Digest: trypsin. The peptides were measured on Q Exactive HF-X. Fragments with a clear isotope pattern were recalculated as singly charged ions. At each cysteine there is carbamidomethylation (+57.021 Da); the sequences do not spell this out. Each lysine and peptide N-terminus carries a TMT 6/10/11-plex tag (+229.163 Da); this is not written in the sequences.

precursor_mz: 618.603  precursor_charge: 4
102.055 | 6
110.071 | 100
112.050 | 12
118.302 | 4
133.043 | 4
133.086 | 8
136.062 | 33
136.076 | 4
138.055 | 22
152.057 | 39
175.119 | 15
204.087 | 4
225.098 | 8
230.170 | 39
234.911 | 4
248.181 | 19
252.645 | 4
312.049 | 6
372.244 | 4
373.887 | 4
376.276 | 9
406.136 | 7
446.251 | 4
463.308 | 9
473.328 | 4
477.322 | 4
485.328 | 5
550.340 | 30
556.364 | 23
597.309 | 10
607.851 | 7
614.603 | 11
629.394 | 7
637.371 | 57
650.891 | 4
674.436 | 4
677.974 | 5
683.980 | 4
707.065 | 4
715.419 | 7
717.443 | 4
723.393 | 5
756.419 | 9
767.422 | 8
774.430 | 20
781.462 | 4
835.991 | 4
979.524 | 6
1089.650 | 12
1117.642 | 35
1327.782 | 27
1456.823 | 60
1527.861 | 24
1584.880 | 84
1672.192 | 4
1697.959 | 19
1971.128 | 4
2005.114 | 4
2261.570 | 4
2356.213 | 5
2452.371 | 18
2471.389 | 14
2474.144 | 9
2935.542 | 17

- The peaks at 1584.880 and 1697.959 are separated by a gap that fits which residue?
  gap=113.079; residue=leucine or isoleucine (L/I); residue mass=113.084

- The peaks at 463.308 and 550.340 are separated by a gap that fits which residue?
  Peak-to-peak difference 87.032; matches serine (S), residue mass 87.032.

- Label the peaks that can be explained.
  [(110.071, "imm(H)"), (1584.880, "b10"), (1456.823, "b8"), (637.371, "y4"), (230.170, "tag ion"), (1117.642, "b5"), (550.340, "y3"), (1327.782, "b7"), (1527.861, "b9"), (774.430, "y5"), (1697.959, "b11"), (2471.389, "p"), (1089.650, "a5"), (376.276, "y1"), (463.308, "y2"), (756.419, "y5-H2O"), (225.098, "internal-HS"), (607.851, "b6 2+"), (102.055, "imm(E)"), (133.043, "imm(C(cam))")]

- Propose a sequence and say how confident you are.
  * IKEQCPLEAGLHSSSK | confident, 99%

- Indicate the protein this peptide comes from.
  Supervillin (SVIL, O95425), residues 1945 to 1960.